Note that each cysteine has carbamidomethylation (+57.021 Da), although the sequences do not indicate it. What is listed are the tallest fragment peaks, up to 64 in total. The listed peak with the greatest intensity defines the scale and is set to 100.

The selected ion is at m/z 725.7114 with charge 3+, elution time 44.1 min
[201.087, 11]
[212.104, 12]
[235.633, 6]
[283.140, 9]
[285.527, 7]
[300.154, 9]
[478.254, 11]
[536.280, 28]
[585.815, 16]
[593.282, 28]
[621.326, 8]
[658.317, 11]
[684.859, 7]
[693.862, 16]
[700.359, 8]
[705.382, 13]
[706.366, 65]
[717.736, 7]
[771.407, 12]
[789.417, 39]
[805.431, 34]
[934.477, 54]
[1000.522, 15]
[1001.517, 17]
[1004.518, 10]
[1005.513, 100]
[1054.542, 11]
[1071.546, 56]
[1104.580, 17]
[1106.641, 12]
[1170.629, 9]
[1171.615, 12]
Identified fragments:
  1005.513 y9
  706.366 y6
  1071.546 b11
  934.477 y8
  789.417 b8
  805.431 y7
  593.282 y5
  1104.580 y10
  1001.517 b10 M+1
  693.862 y13++
  1000.522 b10
  212.104 int PN
  771.407 b8-H2O
  201.087 int AE
  478.254 y4
  1170.629 b12
  283.140 int APN
  700.359 b7-H2O
  684.859 y13-H2O++
Proposed sequence: LSGPYSLAPNAVAEVIDTQ[+0.9840]TK (85%)
Modified residues: deamidation on Q19
Elemental formula: C96H155N23O34
Calculated mass: 2174.1107 Da
Precursor error: +0.8 ppm
Matched intensity: 78%
Bond coverage: 9 of 20
Species: Ferrimicrobium acidiphilum
Order not fixed by the main ion series: L1-A8, P9-N10, T18-K21

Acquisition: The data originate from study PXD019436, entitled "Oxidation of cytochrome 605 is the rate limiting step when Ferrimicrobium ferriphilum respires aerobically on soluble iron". The analysed material came from Ferrimicrobium acidiphilum DSM 19497. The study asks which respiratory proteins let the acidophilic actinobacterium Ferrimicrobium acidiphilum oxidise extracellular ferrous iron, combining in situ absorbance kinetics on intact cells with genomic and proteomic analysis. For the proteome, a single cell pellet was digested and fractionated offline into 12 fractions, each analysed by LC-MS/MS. Experimental condition: strain: DSM 19497; material: cells. For digestion, trypsin was used. Spectra were recorded on Orbitrap Fusion using HCD fragmentation.